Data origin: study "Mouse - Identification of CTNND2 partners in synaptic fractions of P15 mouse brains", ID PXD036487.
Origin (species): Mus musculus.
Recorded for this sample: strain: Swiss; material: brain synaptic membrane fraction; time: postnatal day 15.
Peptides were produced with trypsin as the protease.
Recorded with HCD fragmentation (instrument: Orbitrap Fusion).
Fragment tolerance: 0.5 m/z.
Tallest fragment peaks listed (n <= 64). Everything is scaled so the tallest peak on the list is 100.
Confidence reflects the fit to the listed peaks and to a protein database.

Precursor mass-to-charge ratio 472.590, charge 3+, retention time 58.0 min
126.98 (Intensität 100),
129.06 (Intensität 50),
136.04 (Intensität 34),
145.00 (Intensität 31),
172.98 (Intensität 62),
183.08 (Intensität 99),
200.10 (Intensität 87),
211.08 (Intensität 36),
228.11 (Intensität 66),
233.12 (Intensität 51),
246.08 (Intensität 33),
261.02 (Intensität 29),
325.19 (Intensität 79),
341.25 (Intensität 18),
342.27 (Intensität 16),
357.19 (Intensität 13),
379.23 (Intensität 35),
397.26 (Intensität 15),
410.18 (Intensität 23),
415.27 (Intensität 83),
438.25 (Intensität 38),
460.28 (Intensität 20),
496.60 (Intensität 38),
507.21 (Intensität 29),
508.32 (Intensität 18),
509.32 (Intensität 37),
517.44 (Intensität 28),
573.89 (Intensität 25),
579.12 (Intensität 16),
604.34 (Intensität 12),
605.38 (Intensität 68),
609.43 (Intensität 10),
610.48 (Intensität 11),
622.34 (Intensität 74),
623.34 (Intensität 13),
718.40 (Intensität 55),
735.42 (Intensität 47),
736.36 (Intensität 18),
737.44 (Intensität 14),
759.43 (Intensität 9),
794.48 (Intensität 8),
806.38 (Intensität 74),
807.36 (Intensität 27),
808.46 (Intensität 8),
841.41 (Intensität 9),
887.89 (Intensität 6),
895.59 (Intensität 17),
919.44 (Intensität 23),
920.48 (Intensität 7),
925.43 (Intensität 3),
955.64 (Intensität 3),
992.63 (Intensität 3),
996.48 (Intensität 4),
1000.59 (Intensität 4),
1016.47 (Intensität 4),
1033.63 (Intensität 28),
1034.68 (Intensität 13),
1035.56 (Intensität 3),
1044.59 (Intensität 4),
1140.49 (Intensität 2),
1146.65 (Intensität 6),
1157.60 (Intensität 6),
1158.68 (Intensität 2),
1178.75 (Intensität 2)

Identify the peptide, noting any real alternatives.
GDPLNIAIDKMTK
Assignment confidence: confident, 99%

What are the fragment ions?
y1-H2O 129.06, a2 145.00, b2 172.98, y6^3+ 246.08, b7^2+ 341.25, y3 379.23, y11^3+ 415.27, y8^2+ 460.28, y4 507.21, y9^2+ 517.44, y10^2+ 573.89, y5-H2O 604.34, b6 610.48, y5 622.34, y5 M+1 623.34, y6 735.42, y6 M+1 736.36, b8 794.48, y7 806.38, y7 M+1 807.36, y8 919.44, y8 M+1 920.48, y9-NH3 1016.47, y9 1033.63, y9 M+1 1034.68, y10 1146.65

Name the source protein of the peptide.
Catenin alpha-2 (Ctnna2, Q61301), residues 359 to 371.

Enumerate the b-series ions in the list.
b2, b6, b7 and b8.

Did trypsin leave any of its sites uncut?
missed=1; after K10.

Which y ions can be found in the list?
y3, y4, y5, y6, y7, y8, y9, y10 and y11.